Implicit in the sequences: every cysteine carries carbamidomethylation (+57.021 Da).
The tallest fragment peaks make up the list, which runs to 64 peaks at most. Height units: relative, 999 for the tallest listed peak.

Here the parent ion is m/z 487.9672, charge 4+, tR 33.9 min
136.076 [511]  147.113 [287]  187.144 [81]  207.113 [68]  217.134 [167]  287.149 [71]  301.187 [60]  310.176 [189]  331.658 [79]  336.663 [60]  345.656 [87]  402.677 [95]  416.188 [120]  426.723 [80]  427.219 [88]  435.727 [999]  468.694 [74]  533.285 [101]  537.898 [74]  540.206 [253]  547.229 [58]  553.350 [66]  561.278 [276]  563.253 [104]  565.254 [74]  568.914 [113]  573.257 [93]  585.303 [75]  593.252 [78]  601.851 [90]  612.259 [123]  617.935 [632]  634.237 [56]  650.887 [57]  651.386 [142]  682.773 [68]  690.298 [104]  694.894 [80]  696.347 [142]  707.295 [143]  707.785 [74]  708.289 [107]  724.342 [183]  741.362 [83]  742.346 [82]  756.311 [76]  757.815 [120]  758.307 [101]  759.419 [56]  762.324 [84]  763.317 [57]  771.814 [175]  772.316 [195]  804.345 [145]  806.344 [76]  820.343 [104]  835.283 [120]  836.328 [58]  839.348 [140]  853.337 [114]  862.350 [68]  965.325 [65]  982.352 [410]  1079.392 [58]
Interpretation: PFRCENCDERFQYK
Confidence in the match: 0.80
Alternative assignments: PFRCENCN[+0.9840]ERFQYK [0.10]
Measured neutral mass: 1947.840 Da
Annotation (top candidate):
136.076  imm. Y
147.113  y1+
217.134  a2+
310.176  y2+
345.656  b5++
402.677  b6++
426.723  y6-H2O++
435.727  y6++
540.206  b8++
547.229  b12+++
561.278  internal ERFQ
568.914  y12+++
573.257  y8++
585.303  y4+
593.252  internal FRCE
617.935  y13+++
682.773  b10++
690.298  b5+
756.311  b11++
804.345  b6+
820.343  b12++
1079.392  b8+

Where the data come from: Species sampled: Homo sapiens. Conditions of this sample: strain: U2OS; treatment: untreated; time: 0 h; extract: His10-SUMO-2 conjugate purification (denaturing). Digestion: trypsin. Acquired with HCD fragmentation.